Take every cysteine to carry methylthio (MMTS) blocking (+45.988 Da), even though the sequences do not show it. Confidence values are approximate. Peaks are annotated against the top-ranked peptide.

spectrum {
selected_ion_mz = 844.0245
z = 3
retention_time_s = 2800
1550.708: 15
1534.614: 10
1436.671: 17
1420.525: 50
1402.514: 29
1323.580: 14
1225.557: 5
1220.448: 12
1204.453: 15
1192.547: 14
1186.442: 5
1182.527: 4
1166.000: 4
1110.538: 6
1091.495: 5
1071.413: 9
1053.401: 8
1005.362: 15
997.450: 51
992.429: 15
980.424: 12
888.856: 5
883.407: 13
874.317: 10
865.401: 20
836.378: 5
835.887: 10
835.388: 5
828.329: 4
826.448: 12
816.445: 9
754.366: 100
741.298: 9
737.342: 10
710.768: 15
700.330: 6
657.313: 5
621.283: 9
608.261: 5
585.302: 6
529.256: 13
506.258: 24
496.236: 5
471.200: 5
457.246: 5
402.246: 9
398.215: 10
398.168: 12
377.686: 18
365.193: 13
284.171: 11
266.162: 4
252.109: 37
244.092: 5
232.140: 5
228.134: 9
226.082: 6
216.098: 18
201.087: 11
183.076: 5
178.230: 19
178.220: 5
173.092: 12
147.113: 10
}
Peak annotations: 147.113: y1 | 284.171: y2 | 398.215: y3 | 529.256: y4 | 657.313: y5 | 754.366: y6 | 377.686: y6^2 | 883.407: y7 | 997.450: y8 | 1110.538: y9 | 1225.557: y10 | 992.429: y18^2 | 201.087: b2 | 741.298: b7 | 828.329: b8 | 1204.453: b12 | 1420.525: b14 | 710.768: b14^2 | 888.856: b17^2 | 266.162: y2-18 | 737.342: y6-17 | 865.401: y7-18 | 980.424: y8-17 | 183.076: b2-18 | 398.168: b4-18 | 1071.413: b11-18 | 1186.442: b12-18 | 1402.514: b14-18 | 173.092: a2 | 216.098: internal-SQ | 226.082: internal-NE-18 | 228.134: internal-IN | 244.092: internal-NE | 252.109: internal-NH | 471.200: internal-PQMN | 608.261: internal-PQMNH
Candidates, best first: {"EASQMGHSSSSDTDINEPQMNHK": 0.99}
Mods: none | Theoretical neutral mass: 2529.0496 Da | Mass error: +0.8 ppm | Share of listed intensity explained: 68% | Bonds covered: 15 of 22 | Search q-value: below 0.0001 | From protein: Transcriptional regulator ATRX (Atrx, Q61687) | Position in protein: 728-750 | Protein's organism: Mus musculus | Observed mass: 2529.052 Da | Residues the ladder does not order: E1-A2, S3-M5, G6-H7, S9-D12

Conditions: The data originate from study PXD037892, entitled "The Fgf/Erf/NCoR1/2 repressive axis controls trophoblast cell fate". The biological source of the sample is Mus musculus. Sample conditions: strain: TSGFP trophoblast stem cell line; material: trophoblast stem cells; genotype: Tbl1x-3xFlag overexpression; treatment: PD0325901; dose: 3 µM; extract: anti-FLAG co-immunoprecipitation of nuclear extract, on-bead digest; method: Orbitrap Fusion Lumos. Digestion enzyme: trypsin. How were the ions fragmented? By HCD.